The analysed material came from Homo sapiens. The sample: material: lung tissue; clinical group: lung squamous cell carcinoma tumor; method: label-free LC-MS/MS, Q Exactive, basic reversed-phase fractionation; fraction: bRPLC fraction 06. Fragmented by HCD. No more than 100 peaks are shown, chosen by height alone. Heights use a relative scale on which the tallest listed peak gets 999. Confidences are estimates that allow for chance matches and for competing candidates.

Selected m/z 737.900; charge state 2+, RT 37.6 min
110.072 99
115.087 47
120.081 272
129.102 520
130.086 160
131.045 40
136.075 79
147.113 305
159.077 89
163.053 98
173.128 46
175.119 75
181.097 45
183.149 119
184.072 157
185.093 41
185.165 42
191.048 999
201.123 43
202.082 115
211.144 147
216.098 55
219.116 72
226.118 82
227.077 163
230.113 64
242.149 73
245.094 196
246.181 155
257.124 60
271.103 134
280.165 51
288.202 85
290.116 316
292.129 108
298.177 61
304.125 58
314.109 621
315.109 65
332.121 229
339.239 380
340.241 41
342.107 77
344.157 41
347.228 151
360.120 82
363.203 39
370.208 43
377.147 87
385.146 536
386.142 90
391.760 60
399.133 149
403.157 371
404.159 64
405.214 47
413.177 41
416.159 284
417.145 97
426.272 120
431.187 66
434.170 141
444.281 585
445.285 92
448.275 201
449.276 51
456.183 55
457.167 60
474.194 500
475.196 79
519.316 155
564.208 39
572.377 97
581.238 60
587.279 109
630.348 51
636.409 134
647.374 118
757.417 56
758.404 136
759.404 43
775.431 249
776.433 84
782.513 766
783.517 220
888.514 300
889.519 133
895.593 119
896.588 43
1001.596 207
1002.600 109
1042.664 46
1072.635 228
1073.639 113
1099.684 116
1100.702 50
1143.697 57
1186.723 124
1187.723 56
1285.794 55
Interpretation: [Carbamyl]-SNSAALIQQATTVK [0.99]
Molecular formula: C61H107N19O23
Calculated monoisotopic mass: 1473.7787 Da
Explained intensity: 45%
Cleavages seen: 12 of 13
Precursor neutral mass: 1473.785 Da
Residues whose order the peaks leave open: N2-S3
Matched peaks: 147.113 = y1 +K, 246.181 = y2 +V, 347.228 = y3 +T, 448.275 = y4 +T, 519.316 = y5 +A, 647.374 = y6 +Q, 775.431 = y7 +Q, 888.514 = y8 +I, 1001.596 = y9 +L, 1072.635 = y10 +A, 131.045 = b1 +[Carbamyl]-S, 332.121 = b3 +NS, 403.157 = b4 +A, 474.194 = b5 +A, 587.279 = b6 +L, 129.102 = y1-H2O, 130.086 = y1-NH3, 630.348 = y6-NH3, 757.417 = y7-H2O, 758.404 = y7-NH3, 227.077 = b2-H2O, 314.109 = b3-H2O, 385.146 = b4-H2O, 456.183 = b5-H2O, 457.167 = b5-NH3, 304.125 = a3, 230.113 = SAA internal, 344.157 = NSAA internal, 370.208 = IQQ internal, 426.272 = ALIQ internal, 315.109 = b3-H2O 13C, 404.159 = b4 13C, 449.276 = y4 13C, 475.196 = b5 13C, 759.404 = y7-NH3 13C, 776.433 = y7 13C, 889.519 = y8 13C, 1002.600 = y9 13C, 1073.639 = y10 13C